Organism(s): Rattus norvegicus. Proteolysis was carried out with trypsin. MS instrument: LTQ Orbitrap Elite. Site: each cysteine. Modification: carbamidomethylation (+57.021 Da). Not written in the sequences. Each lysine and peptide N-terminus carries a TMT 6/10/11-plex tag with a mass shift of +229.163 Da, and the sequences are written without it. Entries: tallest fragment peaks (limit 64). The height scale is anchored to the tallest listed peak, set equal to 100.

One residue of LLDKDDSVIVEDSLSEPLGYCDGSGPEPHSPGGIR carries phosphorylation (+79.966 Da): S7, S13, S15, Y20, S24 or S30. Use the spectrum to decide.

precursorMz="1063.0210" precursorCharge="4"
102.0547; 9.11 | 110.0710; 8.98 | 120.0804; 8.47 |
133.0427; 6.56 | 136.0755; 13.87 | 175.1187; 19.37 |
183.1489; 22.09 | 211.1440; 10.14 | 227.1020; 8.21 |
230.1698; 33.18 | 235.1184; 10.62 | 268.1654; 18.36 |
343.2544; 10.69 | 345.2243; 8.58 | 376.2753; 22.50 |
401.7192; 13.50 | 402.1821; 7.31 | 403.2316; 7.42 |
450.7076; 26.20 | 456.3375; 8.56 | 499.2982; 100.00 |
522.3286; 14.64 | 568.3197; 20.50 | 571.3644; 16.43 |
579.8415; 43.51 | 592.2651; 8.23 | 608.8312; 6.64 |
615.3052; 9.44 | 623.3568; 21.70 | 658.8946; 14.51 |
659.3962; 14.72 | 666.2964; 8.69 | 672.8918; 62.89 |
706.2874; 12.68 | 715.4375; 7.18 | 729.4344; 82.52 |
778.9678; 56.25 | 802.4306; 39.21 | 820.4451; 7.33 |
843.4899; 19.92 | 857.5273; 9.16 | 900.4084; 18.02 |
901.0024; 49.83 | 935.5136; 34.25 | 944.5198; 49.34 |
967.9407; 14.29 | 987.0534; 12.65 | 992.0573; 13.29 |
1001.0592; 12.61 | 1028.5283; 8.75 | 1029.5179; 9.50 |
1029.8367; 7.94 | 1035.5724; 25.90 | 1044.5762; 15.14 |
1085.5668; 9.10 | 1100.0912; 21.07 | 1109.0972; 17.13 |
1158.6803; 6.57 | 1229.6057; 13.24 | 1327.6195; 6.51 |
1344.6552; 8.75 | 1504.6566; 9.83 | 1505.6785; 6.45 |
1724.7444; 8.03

S30 is the modified position, so the peptide reads LLDKDDSVIVEDSLSEPLGYCDGSGPEPHS[Phospho]PGGIR. Compatible with y8(2+) at 450.7076, y6 at 666.2964 and y8 at 900.4084: S30. Not compatible: S24. Fits S30, not Y20: y8(2+) at 450.7076, y6 at 666.2964 and y8 at 900.4084. Modification at S30 explains y8(2+) at 450.7076, y8 at 900.4084 and b16(2+) at 1109.0972; modification at S15 does not.

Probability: 0.99
Matched peaks:
ion	m/z
imm. E	102.0547
imm. H	110.0710
imm. C(cam)	133.0427
imm. Y	136.0755
y1	175.1187
internal PL-28	183.1489
internal PL	211.1440
internal EP	227.1020
intact tag	230.1698
internal PH	235.1184
internal PLG	268.1654
b1	343.2544
y3	345.2243
y8-98(2+)	401.7192
y7(2+)	402.1821
y8(2+)	450.7076
b2	456.3375
y5	499.2982
b5(2+)	522.3286
y6-98	568.3197
b3	571.3644
b6(2+)	579.8415
y11(2+)	592.2651
y13-98(2+)	615.3052
b7(2+)	623.3568
y6	666.2964
b8(2+)	672.8918
internal PLGYCD	706.2874
b9(2+)	729.4344
b10(2+)	778.9678
y8-98	802.4306
b11(2+)	843.4899
y8	900.4084
b12(2+)	901.0024
b13-18(2+)	935.5136
b13(2+)	944.5198
y19-98(2+)	967.9407
b14-18(2+)	992.0573
b14(2+)	1001.0592
y10-98	1028.5283
b15-18(2+)	1035.5724
b15(2+)	1044.5762
b16-18(2+)	1100.0912
b16(2+)	1109.0972
b6	1158.6803
y13-98	1229.6057
y15-98	1504.6566
y17-98	1724.7444